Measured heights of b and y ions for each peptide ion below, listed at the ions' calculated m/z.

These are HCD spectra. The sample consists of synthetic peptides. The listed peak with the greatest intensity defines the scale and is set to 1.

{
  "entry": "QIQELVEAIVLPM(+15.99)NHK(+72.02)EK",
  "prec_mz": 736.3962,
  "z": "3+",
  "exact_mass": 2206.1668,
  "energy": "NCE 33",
  "x": [147.1128,242.1499,276.1554,370.2085,476.2715,486.2344,499.2511,542.7764,592.3106,612.3351,613.3304,648.8527,711.4036,727.3734,748.8925,840.4462,874.4088,911.4833,971.4615,1024.5674,1084.5455,1183.6140,1296.6980,1367.7351,1496.7777],
  "int": [0.098,0.126,0.022,0.033,0.080,0.313,0.032,0.105,0.043,0.048,0.088,0.039,0.037,0.064,0.026,0.064,0.036,0.134,1.000,0.030,0.297,0.199,0.054,0.036,0.037],
  "assignment": ["y1+","b2+","y2+","b3+","y3+","y7++","b4+","y8++","y9++","b5+","y4+","y10++","b6+","y5+","y12++","b7+","y6+","b8+","y7+","b9+","y8+","y9+","y10+","y11+","y12+"]
}

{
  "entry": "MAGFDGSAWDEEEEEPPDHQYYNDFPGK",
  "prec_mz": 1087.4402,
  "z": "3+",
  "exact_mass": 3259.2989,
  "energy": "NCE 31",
  "x": [147.1128,203.0849,204.1343,260.1064,301.1870,407.1747,448.2554,502.2296,522.2017,563.2824,566.2589,740.8282,789.3546,918.3972,923.3716,1003.4520,1038.3986,1047.4398,1111.9611,1131.5105,1169.4746,1262.5142,1268.5695,1298.0327,1341.5488,1370.0596,1407.0326,1427.5730,1480.6492,1554.5690,1557.6040,1577.7019],
  "int": [0.411,0.435,0.148,0.692,1.000,0.210,0.280,0.022,0.316,0.094,0.045,0.077,0.570,0.139,0.045,0.084,0.165,0.170,0.051,0.058,0.332,0.119,0.469,0.353,0.048,0.234,0.022,0.157,0.083,0.043,0.119,0.378],
  "assignment": ["y1+","b2+","y2+","b3+","y3+","b4+","y4+","y8++","b5+","y5+","y9++","y12++","y13++","y15++","b9+","y8+","b10+","y17++","y18++","y9+","y19++","y20++","y10+","y21++","y22++","y23++","b24++","y24++","y12+","b14+","b27++","y13+"]
}

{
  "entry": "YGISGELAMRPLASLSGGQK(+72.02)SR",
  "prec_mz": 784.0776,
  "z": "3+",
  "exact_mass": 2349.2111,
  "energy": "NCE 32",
  "x": [175.1190,221.0921,334.1761,396.2039,421.2082,462.2671,478.2296,496.2620,607.2722,636.8489,704.3686,714.8995,723.8741,780.4161,780.4197,791.3934,791.4006,815.9383,872.4803,904.4847,922.4339,937.0016,965.5124,991.5167,1009.0284,1062.5538,1065.5704,1078.5350,1094.0812,1175.5878,1272.6907,1288.6719,1428.7917,1446.7410],
  "int": [0.466,0.243,0.128,0.034,0.156,0.036,0.019,0.070,0.034,0.013,0.073,0.056,0.049,0.210,0.210,0.346,0.346,0.464,0.622,0.058,0.004,0.244,0.597,0.190,1.000,0.049,0.036,0.016,0.520,0.023,0.133,0.034,0.012,0.009],
  "assignment": ["y1+","b2+","b3+","y7++","b4+","y3+","b5+","y9++","b6+","y12++","y6+","y13++","b14++","b15++","y14++","b8+","y7+","y15++","y16++","y8+","b9+","y17++","y18++","y9+","y19++","y10+","y20++","b10+","y21++","b11+","y12+","b12+","y13+","b14+"]
}

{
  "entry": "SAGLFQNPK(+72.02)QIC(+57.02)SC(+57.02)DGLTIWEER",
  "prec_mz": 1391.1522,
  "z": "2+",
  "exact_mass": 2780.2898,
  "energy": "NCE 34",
  "x": [159.0764,175.1190,216.0979,304.1616,329.1819,433.2041,476.2504,604.3090,619.2834,732.3675,833.4152,1003.5208,1118.5476],
  "int": [0.148,0.387,0.454,0.421,0.303,0.233,0.177,0.124,0.969,0.247,0.447,1.000,0.161],
  "assignment": ["b2+","y1+","b3+","y2+","b4+","y3+","b5+","b6+","y4+","y5+","y6+","y8+","y9+"]
}